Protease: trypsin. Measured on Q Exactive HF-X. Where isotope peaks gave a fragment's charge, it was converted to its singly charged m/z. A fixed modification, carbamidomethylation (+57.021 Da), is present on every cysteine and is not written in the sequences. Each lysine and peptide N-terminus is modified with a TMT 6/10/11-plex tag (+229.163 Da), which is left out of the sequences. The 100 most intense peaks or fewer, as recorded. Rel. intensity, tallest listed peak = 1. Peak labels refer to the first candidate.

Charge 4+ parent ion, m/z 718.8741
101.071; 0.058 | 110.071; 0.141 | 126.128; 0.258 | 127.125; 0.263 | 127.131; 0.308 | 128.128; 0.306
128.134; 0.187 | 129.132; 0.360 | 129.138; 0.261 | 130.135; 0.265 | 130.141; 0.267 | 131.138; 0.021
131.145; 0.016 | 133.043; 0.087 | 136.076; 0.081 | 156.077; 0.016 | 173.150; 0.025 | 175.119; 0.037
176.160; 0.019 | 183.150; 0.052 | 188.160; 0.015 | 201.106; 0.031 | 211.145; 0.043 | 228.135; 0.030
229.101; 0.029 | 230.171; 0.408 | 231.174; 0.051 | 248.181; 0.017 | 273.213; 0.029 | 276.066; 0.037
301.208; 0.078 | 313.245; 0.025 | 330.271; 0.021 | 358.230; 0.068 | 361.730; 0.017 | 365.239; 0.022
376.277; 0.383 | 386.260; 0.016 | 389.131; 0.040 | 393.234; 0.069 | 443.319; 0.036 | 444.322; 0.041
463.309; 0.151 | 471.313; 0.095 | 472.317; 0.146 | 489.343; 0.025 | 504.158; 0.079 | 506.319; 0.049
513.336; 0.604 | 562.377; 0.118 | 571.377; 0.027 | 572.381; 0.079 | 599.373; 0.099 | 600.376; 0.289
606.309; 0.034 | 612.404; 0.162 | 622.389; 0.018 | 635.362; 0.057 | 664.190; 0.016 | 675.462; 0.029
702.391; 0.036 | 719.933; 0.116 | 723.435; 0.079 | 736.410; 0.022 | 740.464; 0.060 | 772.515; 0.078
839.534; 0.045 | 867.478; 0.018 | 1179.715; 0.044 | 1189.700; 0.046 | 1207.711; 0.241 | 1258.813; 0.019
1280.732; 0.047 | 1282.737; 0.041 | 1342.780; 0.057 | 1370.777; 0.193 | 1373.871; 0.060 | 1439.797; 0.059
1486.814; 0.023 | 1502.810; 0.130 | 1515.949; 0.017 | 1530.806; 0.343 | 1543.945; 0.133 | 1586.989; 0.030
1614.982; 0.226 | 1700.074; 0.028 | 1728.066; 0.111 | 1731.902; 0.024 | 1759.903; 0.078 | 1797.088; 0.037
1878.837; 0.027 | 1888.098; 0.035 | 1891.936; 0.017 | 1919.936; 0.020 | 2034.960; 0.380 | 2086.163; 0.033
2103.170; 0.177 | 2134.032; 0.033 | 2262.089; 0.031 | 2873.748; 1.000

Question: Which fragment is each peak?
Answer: 376.277 [y1 +K], 513.336 [y2 +H], 612.404 [y3 +V], 740.464 [y4 +Q], 839.534 [y5 +V], 393.234 [b1 +Y], 506.319 [b2 +L], 635.362 [b3 +E], 736.410 [b4 +T], 1207.711 [b6 +NK], 1370.777 [b7 +Y], 1530.806 [b8 +C], 723.435 [y4-17], 1189.700 [b6-18], 365.239 [a1], 1179.715 [a6], 1342.780 [a7], 1502.810 [a8], 389.131 [int CPM], 504.158 [int PMCD], 101.071 [immonium Q], 110.071 [immonium H], 133.043 [immonium C(cam)], 136.076 [immonium Y], 230.171 [cleaved tag], 126.128 [reporter ion], 127.125 [reporter ion], 127.131 [reporter ion], 128.128 [reporter ion], 128.134 [reporter ion], 129.132 [reporter ion], 129.138 [reporter ion], 130.135 [reporter ion], 130.141 [reporter ion], 131.138 [reporter ion], 131.145 [reporter ion], 231.174 [cleaved tag 13C]

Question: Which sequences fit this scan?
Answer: YLETNKYCPMCDVQVHK
Posterior probability: 99%

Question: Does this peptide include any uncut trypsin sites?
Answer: The number of missed sites is 1: after K6.

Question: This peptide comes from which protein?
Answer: Polycomb group RING finger protein 2 (PCGF2, P35227), residues 46 to 62.

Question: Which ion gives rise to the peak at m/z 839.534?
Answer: The ion y5 accounts for m/z 839.534: the last 5 residues (VQVHK), charge 1+.

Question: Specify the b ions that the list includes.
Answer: b1, b2, b3, b4, b6, b7 and b8.